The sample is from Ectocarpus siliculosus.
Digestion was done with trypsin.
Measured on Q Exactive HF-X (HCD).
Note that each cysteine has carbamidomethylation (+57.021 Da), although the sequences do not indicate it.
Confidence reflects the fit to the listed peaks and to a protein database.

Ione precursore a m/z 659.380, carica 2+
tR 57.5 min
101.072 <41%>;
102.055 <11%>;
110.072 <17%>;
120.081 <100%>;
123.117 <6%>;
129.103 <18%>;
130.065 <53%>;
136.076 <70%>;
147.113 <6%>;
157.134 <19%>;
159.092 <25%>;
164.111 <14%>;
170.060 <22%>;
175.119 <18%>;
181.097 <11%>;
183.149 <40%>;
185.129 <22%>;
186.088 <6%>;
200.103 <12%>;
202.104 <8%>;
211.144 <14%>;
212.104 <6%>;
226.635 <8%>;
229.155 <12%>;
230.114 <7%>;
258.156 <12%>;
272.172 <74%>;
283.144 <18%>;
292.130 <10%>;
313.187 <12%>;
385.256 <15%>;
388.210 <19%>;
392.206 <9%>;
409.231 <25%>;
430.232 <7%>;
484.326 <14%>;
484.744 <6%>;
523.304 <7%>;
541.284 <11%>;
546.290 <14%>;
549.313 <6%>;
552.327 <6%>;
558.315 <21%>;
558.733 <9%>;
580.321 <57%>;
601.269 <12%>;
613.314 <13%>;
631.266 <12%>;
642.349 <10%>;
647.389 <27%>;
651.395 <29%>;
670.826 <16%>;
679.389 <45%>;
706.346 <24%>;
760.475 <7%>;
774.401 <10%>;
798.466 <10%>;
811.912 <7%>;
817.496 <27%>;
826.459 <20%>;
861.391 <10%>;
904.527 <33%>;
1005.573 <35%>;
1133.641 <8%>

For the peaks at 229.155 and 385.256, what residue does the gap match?
With a residue mass of 156.101, arginine (R) matches the gap of 156.101.

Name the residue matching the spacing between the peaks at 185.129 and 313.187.
The gap equals 128.058 and corresponds to glutamine (Q), which has a residue mass of 128.059.

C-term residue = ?
L/I = leucine or isoleucine.

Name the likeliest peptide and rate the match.
* IAQTSGLYVRPL | near certain, 99%

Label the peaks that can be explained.
101.07: imm(Q) | 136.08: imm(Y) | 157.13: a2 | 185.13: b2 | 211.14: y2-H2O | 229.16: y2 | 313.19: b3 | 385.26: y3 | 484.33: y4 | 558.32: y10-H2O++ | 647.39: y5 | 760.48: y6 | 817.50: y7 | 904.53: y8 | 1005.57: y9 | 1133.64: y10

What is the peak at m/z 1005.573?
It is y9 at m/z 1005.573: the last 9 residues (TSGLYVRPL), charge 1+.

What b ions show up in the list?
b2 and b3.